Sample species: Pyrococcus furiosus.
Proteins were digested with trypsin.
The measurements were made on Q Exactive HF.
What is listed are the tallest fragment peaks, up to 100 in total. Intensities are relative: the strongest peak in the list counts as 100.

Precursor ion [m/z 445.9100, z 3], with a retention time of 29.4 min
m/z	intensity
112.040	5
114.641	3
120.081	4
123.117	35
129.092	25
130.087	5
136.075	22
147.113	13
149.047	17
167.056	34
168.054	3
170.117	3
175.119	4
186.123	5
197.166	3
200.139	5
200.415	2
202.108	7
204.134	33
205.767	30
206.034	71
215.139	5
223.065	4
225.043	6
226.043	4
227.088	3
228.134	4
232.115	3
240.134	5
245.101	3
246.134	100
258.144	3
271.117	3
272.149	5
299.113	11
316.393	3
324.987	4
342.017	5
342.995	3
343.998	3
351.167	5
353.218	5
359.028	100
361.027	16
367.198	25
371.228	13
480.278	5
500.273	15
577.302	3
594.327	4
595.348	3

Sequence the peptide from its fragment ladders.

Precursor at m/z 445.9100 and 3+, hence neutral mass 1334.708 Da.

y series read C-terminus first; origin at water plus a proton (19.018):
y1 147.113: +128.095 = K
y2 204.134: +57.021 = G
y3 367.198: +163.064 = Y
y4 480.278: +113.080 = L/I
y5 594.327: +114.049 = N
From: last y ion; to: whole peptide (MH+); difference: 741.39 = a stretch that the mass alone does not identify

b series, reading in from the N-terminus, initial value a proton (1.007):
b2 258.144: +257.137 = a gap that could be E + K, or R + T
b3 371.228: +113.084 = L/I
b4 500.273: +129.045 = E

b 500.273 plus y 594.327 differs from the neutral mass plus two protons by 242.12 = a gap that could be E + L/I, or K + N

Sequence with mass gaps: <gap 257.137>LE<gap 242.12>NLYGK. L is written for L/I.

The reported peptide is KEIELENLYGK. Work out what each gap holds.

- KE: calculated 257.138, observed 257.137
- LE: calculated 242.127, observed 242.12
Total: 1334.708 Da calculated, 1334.708 Da from the precursor.

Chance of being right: 0.99
Fragment annotation:
130.087  y_1-NH3
136.075  Imm-Y
147.113  y_1
186.123  y_2-H2O
204.134  y_2
240.134  b_2-H2O
258.144  b_2
353.218  b_3-H2O
367.198  y_3
371.228  b_3
480.278  y_4
500.273  b_4
577.302  y_5-NH3
594.327  y_5
595.348  b_5-H2O